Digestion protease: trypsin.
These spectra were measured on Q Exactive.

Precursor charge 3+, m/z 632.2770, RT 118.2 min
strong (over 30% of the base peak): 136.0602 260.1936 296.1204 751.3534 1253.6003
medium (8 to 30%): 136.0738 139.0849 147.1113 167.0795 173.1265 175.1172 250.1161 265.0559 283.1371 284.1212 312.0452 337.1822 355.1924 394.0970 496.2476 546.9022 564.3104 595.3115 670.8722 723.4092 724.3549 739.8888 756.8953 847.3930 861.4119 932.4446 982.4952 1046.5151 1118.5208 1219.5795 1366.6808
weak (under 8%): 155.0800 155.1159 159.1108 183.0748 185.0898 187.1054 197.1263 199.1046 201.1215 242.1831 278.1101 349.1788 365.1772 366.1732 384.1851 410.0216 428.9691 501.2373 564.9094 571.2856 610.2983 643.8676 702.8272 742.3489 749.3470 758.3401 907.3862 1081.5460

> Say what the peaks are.
175.1172 y1, 349.1788 y3, 496.2476 y4, 595.3115 y5, 724.3549 y6, 861.4119 y7, 932.4446 y8, 1118.5208 y9, 1219.5795 y10, 610.2983 y10 2+, 702.8272 y12 2+, 751.3534 y13 2+, 501.2373 y13 3+, 265.0559 b2, 394.0970 b3, 742.3489 y13-H2O 2+, 167.0795 b2-H3PO4, 296.1204 b3-H3PO4, 283.1371 int PGQ, 284.1212 int EPG, 366.1732 int HEV, 384.1851 int PGQT

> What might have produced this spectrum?
#1 S[+79.9663]PEPGQTWAHEVFSSR: confident